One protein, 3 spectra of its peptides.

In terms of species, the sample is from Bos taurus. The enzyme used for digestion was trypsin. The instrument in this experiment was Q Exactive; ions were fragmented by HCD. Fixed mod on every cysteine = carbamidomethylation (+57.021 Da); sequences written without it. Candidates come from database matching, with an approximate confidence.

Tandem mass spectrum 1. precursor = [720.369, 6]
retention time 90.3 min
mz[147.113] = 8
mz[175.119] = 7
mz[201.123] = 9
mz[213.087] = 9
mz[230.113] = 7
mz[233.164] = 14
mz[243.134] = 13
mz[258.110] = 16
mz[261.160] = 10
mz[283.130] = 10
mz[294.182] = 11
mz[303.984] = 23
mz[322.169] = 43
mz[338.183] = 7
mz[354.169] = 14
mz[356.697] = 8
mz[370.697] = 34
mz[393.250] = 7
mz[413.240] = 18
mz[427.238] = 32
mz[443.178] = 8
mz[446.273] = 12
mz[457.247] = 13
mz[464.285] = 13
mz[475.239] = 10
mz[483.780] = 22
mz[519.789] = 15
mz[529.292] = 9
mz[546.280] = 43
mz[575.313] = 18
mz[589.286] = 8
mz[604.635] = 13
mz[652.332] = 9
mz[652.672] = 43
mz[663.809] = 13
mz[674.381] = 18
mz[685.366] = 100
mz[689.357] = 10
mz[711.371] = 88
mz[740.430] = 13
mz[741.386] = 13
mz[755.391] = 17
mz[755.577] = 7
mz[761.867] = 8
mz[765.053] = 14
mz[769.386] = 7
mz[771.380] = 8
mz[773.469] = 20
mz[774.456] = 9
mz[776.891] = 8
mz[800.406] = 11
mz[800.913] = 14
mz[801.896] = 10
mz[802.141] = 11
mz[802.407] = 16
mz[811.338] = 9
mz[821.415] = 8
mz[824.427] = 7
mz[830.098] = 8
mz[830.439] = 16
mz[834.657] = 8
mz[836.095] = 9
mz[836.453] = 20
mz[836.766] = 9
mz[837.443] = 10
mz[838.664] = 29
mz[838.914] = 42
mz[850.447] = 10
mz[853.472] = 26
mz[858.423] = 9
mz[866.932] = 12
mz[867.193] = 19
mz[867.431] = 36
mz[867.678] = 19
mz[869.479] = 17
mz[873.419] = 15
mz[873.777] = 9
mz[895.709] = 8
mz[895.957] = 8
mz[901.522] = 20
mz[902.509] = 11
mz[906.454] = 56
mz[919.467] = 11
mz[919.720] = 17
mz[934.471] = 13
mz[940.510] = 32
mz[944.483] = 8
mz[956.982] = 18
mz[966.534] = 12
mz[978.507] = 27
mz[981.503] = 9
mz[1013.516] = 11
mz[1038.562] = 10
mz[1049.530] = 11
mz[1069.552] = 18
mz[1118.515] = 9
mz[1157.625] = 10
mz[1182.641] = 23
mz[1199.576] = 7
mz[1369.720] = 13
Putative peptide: VTHHAPPLLFDLSRDPSEAHALTPDTEPSFHQVVETVAR (prob. 0.99)
Assigned peaks: y(1) at 175.119, b(2) at 201.123, b(6) 2+ at 322.169, b(3) at 338.183, b(7) 2+ at 370.697, b(8) 2+ at 427.238, internal PDTE at 443.178, y(4) at 446.273, y(12) 3+ at 457.247, b(4) at 475.239, b(9) 2+ at 483.780, y(9) 2+ at 519.789, b(5) at 546.280, y(5) at 575.313, y(16) 3+ at 604.635, y(6) at 674.381, y(12) 2+ at 685.366, y(13)-NH3 2+ at 741.386, y(14) 2+ at 800.406, y(14) 2+ isotope at 800.913, b(22) 3+ at 802.407, b(23) 3+ at 836.095, b(15) 2+ at 850.447, b(8) at 853.472, y(24) 3+ at 873.419, y(8) at 901.522, y(16) 2+ at 906.454, y(17) 2+ at 956.982, b(9) at 966.534, y(18) 2+ at 1013.516, y(9) at 1038.562, y(12) at 1369.720

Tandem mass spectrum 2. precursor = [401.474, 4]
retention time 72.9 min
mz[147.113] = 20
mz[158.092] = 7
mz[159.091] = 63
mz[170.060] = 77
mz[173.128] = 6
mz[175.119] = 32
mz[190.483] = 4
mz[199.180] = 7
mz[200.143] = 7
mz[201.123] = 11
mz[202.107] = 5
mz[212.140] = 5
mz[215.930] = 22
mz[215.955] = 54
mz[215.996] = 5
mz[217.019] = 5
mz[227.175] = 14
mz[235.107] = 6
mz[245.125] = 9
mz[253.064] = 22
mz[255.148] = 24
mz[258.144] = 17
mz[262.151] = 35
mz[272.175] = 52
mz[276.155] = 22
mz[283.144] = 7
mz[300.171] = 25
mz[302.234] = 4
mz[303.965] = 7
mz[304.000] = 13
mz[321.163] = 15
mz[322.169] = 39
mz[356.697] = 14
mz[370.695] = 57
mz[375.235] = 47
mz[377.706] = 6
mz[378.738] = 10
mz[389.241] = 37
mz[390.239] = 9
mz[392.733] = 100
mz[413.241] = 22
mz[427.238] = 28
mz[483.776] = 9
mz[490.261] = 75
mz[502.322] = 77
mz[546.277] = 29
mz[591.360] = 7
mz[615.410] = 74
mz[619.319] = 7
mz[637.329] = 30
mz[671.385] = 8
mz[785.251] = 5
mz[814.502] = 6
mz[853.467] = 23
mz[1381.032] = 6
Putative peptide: VTHHAPPLLFDLSR (prob. 0.99)
Assigned peaks: y(1)-NH3 at 158.092, a(2) at 173.128, y(1) at 175.119, b(2) at 201.123, y(2)-NH3 at 245.125, y(2) at 262.151, b(6) 2+ at 322.169, b(7) 2+ at 370.695, y(3) at 375.235, b(8) 2+ at 427.238, b(9) 2+ at 483.776, y(4) at 490.261, b(5) at 546.277, y(5)-H2O at 619.319, y(5) at 637.329, b(8) at 853.467

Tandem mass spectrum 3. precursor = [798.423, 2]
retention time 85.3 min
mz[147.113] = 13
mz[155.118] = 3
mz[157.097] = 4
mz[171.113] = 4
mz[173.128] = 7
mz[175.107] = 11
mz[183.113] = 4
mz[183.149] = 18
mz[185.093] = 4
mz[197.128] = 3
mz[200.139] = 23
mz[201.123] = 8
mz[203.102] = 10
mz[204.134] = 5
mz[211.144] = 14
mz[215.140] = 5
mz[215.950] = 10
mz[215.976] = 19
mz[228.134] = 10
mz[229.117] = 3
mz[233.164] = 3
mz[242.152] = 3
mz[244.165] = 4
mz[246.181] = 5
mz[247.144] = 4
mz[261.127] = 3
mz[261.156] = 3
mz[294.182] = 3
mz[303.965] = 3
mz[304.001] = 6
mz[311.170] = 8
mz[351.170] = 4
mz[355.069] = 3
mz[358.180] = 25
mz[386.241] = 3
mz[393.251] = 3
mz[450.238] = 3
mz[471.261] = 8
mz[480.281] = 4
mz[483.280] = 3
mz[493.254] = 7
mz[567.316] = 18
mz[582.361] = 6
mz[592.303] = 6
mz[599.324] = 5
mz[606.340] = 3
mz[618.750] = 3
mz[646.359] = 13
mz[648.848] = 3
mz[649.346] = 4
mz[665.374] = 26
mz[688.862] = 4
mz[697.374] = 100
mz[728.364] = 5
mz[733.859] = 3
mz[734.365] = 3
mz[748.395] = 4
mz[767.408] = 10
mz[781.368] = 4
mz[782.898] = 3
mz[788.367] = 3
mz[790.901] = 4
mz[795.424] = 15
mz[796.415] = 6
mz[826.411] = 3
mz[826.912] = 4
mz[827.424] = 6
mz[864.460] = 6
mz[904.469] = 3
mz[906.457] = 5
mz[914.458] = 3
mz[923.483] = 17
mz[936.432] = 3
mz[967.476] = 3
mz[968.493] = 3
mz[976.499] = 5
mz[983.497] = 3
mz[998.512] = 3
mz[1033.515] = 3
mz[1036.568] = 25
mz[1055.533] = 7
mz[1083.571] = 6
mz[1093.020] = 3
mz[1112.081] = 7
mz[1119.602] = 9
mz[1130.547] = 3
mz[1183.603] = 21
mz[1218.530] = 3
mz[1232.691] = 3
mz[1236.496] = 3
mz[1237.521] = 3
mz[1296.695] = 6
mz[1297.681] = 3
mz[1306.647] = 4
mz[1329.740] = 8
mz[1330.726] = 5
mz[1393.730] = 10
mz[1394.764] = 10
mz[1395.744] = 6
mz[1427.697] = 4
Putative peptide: TTPLM[+15.9949]LQEVSSFVK (prob. 0.99)
Assigned peaks: y(1) at 147.113, a(2) at 175.107, b(2)-H2O at 185.093, b(2) at 203.102, y(2) at 246.181, internal PLM[+15.9949] at 358.180, y(3) at 393.251, internal PLM[+15.9949]L at 471.261, y(4) at 480.281, y(5) at 567.316, y(10) 2+ at 592.303, internal PLM[+15.9949]LQ at 599.324, y(11) 2+ at 648.848, y(11) 2+ isotope at 649.346, y(12)-CH4SO 2+ at 665.374, y(12)-NH3 2+ at 688.862, y(12) 2+ at 697.374, internal PLM[+15.9949]LQE at 728.364, y(7) at 795.424, y(8)-NH3 at 906.457, y(8) at 923.483, y(9) at 1036.568, y(10)-CH4SO at 1119.602, y(10) at 1183.603, y(11)-CH4SO at 1232.691, y(11) at 1296.695, y(12)-CH4SO at 1329.740, y(12) at 1393.730

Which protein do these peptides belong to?
Arylsulfatase L (ARSL, A0AAA9SHX7).

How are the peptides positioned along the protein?
TTPLMLQEVSSFVK (268-281), VTHHAPPLLFDLSR (502-515), VTHHAPPLLFDLSRDPSEAHALTPDTEPSFHQVVETVAR (502-540).

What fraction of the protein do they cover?
The covered part amounts to 53 of 586 residues (9%).